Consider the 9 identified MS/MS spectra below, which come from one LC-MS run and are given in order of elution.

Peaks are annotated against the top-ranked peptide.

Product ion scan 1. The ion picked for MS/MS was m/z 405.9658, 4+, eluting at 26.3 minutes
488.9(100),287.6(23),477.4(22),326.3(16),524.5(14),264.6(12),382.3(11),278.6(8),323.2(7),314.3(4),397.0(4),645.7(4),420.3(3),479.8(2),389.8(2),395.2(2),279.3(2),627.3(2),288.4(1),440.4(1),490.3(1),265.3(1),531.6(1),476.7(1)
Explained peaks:
  326.3 y8+++
  382.3 y3-NH3 or y10+++
  389.8 y6++
  420.3 b1
  477.4 b2
  479.8 y8-H2O++
  488.9 y8++
  524.5 y9++
  645.7 b4
Proposed sequence: (tmtpro)-DGPAPTHELSHR
Assignment confidence: 0.99

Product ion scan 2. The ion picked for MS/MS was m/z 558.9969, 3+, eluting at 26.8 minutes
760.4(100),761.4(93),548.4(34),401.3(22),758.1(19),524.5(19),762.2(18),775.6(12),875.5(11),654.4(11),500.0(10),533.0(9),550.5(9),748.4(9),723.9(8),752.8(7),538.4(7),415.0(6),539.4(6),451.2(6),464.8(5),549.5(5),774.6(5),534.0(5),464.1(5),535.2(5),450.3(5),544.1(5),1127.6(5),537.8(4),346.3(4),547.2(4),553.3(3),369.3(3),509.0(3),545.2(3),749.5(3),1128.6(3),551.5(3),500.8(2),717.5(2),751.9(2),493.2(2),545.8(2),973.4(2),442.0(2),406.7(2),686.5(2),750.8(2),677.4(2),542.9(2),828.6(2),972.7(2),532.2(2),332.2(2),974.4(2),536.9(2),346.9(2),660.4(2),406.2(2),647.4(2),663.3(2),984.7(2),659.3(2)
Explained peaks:
  415.0 b4++
  451.2 y1
  500.0 b6++
  548.4 y2
  549.5 y2 iso1
  677.4 y3
  748.4 y4
  749.5 y4 iso1
  1127.6 b7
  1128.6 b7 iso1
Proposed sequence: (tmtpro)-RTEHVAEPK(tmtpro)
Assignment confidence: 0.98

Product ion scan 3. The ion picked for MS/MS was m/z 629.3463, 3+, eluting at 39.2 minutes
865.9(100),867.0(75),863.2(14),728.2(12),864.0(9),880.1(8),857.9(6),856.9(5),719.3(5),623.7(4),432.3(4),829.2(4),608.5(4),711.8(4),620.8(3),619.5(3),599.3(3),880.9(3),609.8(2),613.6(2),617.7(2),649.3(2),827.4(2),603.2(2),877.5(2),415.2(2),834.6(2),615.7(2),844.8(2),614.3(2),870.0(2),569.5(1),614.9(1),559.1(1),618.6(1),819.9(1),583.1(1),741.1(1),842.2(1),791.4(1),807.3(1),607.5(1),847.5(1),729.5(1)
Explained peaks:
  432.3 y3
  619.5 y8++
  728.2 b8++
Proposed sequence: (tmtpro)-C(cam)ALTGQSK(tmtpro)PC(cam)R
Assignment confidence: 0.90

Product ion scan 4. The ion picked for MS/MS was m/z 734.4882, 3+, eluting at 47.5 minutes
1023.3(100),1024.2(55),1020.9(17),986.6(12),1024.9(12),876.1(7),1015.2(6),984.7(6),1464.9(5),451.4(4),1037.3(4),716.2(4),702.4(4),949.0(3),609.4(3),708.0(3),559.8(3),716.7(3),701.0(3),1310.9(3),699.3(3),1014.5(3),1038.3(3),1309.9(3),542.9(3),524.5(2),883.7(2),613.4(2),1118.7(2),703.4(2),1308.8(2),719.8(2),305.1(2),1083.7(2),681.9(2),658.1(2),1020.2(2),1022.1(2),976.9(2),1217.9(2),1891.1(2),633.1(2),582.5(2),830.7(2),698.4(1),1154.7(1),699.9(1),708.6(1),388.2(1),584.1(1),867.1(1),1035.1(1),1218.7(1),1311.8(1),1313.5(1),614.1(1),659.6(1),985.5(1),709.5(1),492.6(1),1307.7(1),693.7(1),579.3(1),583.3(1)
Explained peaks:
  451.4 y1
  524.5 b5++
  559.8 b6++
  609.4 b7++
  613.4 y6++
  876.1 b9++
  883.7 y2
  984.7 y3
  1083.7 y4
  1118.7 b6
  1217.9 b7
  1464.9 y9
Proposed sequence: (tmtpro)-K(tmtpro)PAAAAVTK(tmtpro)K(tmtpro)
Assignment confidence: 0.90

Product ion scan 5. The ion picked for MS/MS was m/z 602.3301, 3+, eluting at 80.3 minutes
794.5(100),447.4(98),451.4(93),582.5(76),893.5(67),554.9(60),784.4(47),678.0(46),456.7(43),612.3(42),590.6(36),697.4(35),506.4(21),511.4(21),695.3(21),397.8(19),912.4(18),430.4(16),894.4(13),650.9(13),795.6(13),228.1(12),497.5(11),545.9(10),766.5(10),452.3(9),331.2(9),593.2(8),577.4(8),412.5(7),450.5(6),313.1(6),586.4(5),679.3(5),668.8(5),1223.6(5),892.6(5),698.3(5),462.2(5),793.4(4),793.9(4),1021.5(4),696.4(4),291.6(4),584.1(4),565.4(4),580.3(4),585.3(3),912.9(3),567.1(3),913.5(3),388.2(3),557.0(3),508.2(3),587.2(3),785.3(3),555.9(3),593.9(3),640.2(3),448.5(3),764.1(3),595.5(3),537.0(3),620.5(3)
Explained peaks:
  397.8 b5++
  447.4 b6++
  451.4 y1
  456.7 y5++
  497.5 y6-H2O++
  506.4 y6++
  511.4 b7++
  545.9 b8-H2O++
  554.9 b8++
  565.4 y2-NH3
  582.5 y2
  612.3 b9++
  695.3 b4
  696.4 b4 iso1
  697.4 y3
  698.3 y3 iso1
  766.5 y4-H2O
  784.4 y4
  785.3 y4 iso1
  794.5 b5
  795.6 b5 iso1
  893.5 b6
  894.4 b6 iso1
  912.4 y5
  1021.5 b7
  1223.6 b9
Proposed sequence: (tmtpro)-FGDAVVQSDMK(tmtpro)
Assignment confidence: 0.99

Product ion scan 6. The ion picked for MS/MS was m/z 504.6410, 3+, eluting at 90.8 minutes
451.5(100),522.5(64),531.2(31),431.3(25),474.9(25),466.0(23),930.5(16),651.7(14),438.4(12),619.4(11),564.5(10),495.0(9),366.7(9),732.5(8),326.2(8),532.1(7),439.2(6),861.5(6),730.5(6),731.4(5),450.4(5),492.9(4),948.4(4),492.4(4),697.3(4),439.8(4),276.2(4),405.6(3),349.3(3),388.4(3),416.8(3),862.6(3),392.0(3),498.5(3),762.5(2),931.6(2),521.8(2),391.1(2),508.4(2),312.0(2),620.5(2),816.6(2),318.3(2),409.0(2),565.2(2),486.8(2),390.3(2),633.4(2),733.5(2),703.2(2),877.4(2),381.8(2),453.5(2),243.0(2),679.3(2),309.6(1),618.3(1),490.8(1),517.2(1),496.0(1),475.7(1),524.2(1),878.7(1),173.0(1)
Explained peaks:
  366.7 b3++
  431.3 b4++
  438.4 y5-H2O++
  451.5 y1
  466.0 b5-H2O++
  474.9 b5++
  522.5 b6-H2O++
  531.2 b6++
  564.5 y2
  619.4 b2
  620.5 b2 iso1
  732.5 b3
  733.5 b3 iso1
  762.5 y4-H2O
  861.5 b4
  862.6 b4 iso1
  930.5 b5-H2O
  948.4 b5
Proposed sequence: (tmtpro)-WQLESLK(tmtpro)
Assignment confidence: 0.95

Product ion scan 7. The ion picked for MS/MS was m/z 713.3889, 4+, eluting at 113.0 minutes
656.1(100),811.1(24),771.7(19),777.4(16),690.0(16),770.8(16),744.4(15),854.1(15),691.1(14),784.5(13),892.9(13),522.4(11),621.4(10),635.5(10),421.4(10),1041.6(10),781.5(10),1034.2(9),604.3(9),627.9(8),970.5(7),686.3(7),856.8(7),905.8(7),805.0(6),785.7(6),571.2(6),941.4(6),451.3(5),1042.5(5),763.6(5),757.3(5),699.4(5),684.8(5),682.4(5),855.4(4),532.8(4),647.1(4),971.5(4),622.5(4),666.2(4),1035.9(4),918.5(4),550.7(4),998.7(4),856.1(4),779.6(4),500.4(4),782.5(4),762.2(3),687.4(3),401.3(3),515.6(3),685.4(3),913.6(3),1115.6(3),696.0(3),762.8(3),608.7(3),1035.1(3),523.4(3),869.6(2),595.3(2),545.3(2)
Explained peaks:
  421.4 y3
  522.4 y4
  523.4 y4 iso1
  604.3 y5-NH3
  621.4 y5
  622.5 y5 iso1
  656.1 b6++
  682.4 b3
  770.8 y14++
  781.5 b4
  782.5 b4 iso1
  784.5 y6
  785.7 y6 iso1
  855.4 y7
  856.1 b10++
  970.5 y8
  971.5 y8 iso1
  998.7 b13++
  1034.2 b14++
  1041.6 y9
  1042.5 y9 iso1
  1115.6 b15++
Proposed sequence: (tmtpro)-YVDVPK(tmtpro)PGMDVADAYVTFVR
Assignment confidence: 0.99

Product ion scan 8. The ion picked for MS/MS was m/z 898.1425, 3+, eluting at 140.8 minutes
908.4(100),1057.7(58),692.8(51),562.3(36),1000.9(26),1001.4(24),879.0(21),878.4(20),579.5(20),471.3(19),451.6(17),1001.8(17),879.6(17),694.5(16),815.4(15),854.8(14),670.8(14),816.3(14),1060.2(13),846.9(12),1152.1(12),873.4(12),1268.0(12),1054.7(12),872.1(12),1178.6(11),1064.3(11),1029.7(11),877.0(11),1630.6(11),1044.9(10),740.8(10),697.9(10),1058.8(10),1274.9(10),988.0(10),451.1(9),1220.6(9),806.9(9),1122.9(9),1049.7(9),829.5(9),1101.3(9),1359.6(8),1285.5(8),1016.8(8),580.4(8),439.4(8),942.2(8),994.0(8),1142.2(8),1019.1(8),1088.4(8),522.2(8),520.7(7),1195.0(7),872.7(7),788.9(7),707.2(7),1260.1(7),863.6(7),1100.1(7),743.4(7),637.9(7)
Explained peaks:
  451.6 y1
  579.5 y2
  580.4 y2 iso1
  637.9 b9++
  692.8 y3
  694.5 b10++
  854.8 b5
  863.6 b13-H2O++
  872.7 b13++
  879.0 y4
  908.4 b14++
  994.0 y14++
  1001.4 b15++
  1044.9 y6-H2O
  1057.7 b16++
  1274.9 b9
Proposed sequence: (tmtpro)-VESSFSSDMLQDLAWLQK(tmtpro)
Assignment confidence: 0.90

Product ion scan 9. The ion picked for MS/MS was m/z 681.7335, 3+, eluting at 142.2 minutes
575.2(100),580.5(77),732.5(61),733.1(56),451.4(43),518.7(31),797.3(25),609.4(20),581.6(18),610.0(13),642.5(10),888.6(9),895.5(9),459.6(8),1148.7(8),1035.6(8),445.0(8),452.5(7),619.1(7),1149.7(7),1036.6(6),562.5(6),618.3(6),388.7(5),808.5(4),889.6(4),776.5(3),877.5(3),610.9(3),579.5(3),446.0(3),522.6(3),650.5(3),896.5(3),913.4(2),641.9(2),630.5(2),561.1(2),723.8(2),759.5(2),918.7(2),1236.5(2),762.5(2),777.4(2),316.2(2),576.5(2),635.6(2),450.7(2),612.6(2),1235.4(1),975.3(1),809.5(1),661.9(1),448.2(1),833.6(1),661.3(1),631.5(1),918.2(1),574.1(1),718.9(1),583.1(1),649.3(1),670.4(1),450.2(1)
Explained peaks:
  451.4 y1
  452.5 y1 iso1
  518.7 b6++
  575.2 b7++
  580.5 y2
  581.6 y2 iso1
  609.4 b8-H2O++
  618.3 b8++
  630.5 b3
  642.5 y8++
  732.5 b10++
  797.3 b11++
  808.5 y4
  809.5 y4 iso1
  877.5 y5-H2O
  888.6 b5
  889.6 b5 iso1
  895.5 y5
  896.5 y5 iso1
  1035.6 b6
  1036.6 b6 iso1
  1148.7 b7
  1149.7 b7 iso1
Proposed sequence: (tmtpro)-LLVEEFISEVEK(tmtpro)
Assignment confidence: 0.99

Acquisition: The sample was taken from Mus musculus. Sample conditions: material: retina; mixed conditions: nine mouse strains at 4, 12 and 18 months, both sexes, plus pooled carrier channel. enzyme=trypsin. Fragment spectra were generated by CID and measured on Orbitrap Eclipse. Low-resolution MS/MS; allow 0.5 m/z on fragment masses.